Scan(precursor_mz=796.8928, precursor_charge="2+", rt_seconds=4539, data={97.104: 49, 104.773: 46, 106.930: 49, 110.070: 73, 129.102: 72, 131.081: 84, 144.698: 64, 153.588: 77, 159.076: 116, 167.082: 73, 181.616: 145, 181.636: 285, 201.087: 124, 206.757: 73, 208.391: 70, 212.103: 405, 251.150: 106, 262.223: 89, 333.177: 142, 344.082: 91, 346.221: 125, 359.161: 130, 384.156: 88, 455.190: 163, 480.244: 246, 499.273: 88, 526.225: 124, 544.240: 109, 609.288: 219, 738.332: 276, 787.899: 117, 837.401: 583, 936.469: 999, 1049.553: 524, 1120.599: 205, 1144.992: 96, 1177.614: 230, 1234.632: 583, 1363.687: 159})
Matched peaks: 333.177 (y3+); 480.244 (y4+); 609.288 (y5+); 738.332 (y6+); 837.401 (y7+); 936.469 (y8+); 1049.553 (y9+); 1120.599 (y10+); 1177.614 (y11+); 1234.632 (y12+); 1363.687 (y13+); 159.076 (b2+); 359.161 (b4+); 544.240 (b7+); 129.102 (y1-H2O+); 212.103 (b3-H2O+); 455.190 (b6-H2O+); 526.225 (b7-H2O+); 131.081 (a2+); 787.899 (precursor-H2O++); 201.087 (internal-AE)
Putative peptide: ASAEGGAIVVEEFGEK
P(correct): 99%
Elemental formula: C69H109N17O26; Calculated monoisotopic mass: 1591.7730 Da; Mass error: -1.2 ppm; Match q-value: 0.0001; Neutral mass: 1591.771 Da; Peptide ends: one end was not made by the enzyme

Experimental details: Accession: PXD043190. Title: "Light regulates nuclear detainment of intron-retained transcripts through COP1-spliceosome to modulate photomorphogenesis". Sample origin: Arabidopsis thaliana. Experimental condition: genotype: DCS1 overexpression (YFP tag); treatment: immunoprecipitation bait DCS1 (YFP tag). Proteolysis was carried out with trypsin. Instrument: Orbitrap Fusion (fragmentation by HCD).